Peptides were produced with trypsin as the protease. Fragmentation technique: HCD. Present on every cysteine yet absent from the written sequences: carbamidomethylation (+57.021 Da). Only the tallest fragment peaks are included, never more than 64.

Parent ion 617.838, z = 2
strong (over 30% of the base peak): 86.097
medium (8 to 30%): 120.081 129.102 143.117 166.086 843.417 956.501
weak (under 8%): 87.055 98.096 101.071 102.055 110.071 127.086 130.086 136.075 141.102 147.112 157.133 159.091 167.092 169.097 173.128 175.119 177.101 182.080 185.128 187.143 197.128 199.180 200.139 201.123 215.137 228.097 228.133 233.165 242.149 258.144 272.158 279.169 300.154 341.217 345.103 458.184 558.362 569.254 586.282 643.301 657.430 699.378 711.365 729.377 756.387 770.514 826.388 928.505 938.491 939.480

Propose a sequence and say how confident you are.
  SLGLKDDNIIF (prob. 99%)

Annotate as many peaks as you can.
y_1: 166.086
y_2: 279.169
b_2: 201.123
b_3: 258.144
b_7: 729.377
b_8: 843.417
b_9: 956.501
b_7-H2O: 711.365
b_8-NH3: 826.388
b_9-H2O: 938.491
b_9-NH3: 939.480
a_2: 173.128
a_9: 928.505
int(NI-CO): 200.139
int(NI): 228.133
int(NII): 341.217
int(DDN): 345.103
int(DDNI): 458.184
imm L/I: 86.097
imm N: 87.055
imm F: 120.081

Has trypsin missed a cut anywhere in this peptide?
1 in total, after K5.